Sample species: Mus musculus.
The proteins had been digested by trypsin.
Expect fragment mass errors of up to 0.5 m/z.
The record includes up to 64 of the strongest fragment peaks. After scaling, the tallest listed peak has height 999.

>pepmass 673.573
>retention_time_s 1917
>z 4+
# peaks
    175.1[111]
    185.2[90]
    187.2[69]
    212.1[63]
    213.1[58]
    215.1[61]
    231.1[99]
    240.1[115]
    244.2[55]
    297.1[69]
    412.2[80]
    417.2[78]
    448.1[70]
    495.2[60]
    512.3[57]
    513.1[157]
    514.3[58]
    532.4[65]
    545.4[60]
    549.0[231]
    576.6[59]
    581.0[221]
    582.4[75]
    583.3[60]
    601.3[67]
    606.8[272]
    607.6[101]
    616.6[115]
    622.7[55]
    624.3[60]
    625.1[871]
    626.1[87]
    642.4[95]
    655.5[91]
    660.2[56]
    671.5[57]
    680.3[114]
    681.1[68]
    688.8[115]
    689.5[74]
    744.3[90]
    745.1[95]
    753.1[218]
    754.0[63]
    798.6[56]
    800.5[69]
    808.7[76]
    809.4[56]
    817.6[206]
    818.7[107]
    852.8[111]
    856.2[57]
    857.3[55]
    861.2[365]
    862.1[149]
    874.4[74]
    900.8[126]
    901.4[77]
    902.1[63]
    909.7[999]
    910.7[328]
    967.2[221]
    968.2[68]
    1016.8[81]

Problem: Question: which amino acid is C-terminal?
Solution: The residue is arginine (R).

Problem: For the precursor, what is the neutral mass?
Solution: Computed: 2690.263 Da. Method: (m/z − 1.00728) × 4.

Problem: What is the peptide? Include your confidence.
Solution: EGAGDTEVDPSEQQPQQHNLSLRR, near certain, 99%

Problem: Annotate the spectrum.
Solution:
m/z 175.1: y1
m/z 512.3: y8²⁺
m/z 625.1: y10²⁺
m/z 688.8: y11²⁺
m/z 753.1: y12²⁺
m/z 817.6: y13²⁺
m/z 861.2: y14²⁺
m/z 909.7: y15²⁺
m/z 606.8: y15³⁺
m/z 967.2: y16²⁺
m/z 1016.8: y17²⁺
m/z 187.2: b2
m/z 660.2: b7
m/z 874.4: b9
m/z 514.3: y4-NH3
m/z 240.1: b3-H2O
m/z 297.1: b4-H2O
m/z 412.2: b5-H2O

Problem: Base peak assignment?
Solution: The peak at m/z 909.7 is the ion y15²⁺, which here means the last 15 residues (PSEQQPQQHNLSLRR), charge 2+.

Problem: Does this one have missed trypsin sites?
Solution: 1, on the C-terminal side of R23.

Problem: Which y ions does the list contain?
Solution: y1, y8, y10, y11, y12, y13, y14, y15, y16 and y17.